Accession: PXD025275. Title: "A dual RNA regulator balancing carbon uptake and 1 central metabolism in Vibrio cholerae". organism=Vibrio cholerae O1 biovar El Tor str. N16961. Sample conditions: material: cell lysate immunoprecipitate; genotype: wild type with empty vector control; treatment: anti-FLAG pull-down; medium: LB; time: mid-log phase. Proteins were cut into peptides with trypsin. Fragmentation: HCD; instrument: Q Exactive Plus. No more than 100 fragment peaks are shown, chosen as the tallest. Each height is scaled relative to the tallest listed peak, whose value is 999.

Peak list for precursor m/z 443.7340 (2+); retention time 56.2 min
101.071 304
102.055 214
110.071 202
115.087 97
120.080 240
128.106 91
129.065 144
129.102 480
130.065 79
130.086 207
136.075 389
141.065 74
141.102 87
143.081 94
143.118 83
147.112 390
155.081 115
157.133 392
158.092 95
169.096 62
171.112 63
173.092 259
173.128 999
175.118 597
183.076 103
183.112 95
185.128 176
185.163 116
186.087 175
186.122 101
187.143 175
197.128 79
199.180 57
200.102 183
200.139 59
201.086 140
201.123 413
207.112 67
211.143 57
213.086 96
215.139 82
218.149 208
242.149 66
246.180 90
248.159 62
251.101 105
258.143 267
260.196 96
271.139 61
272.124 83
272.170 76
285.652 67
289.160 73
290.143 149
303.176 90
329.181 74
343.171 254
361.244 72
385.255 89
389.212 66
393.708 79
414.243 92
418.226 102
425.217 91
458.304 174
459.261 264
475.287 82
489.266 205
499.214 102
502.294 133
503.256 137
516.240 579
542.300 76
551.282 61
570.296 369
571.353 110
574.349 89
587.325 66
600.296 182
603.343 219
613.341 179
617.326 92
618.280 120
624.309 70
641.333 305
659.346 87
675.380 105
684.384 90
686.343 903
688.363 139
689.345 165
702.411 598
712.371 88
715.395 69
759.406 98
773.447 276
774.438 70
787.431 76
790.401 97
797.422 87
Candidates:
1. SIGLPEDR (probable, 95%)
Calculated mass: 885.4556 Da
Precursor mass error: -2.4 ppm
Backbone bonds with an ion: 5 of 7
Species: Vibrio cholerae
Order taken from the database: S1-I2, P5-E6
Peak assignments:
* 173.128 = a2
* 686.343 = y6
* 175.118 = y1
* 516.240 = y4
* 201.123 = b2
* 258.143 = b3
* 102.055 = immonium E
* 290.143 = y2
* 499.214 = y4-NH3
* 183.112 = b2-H2O
* 158.092 = y1-NH3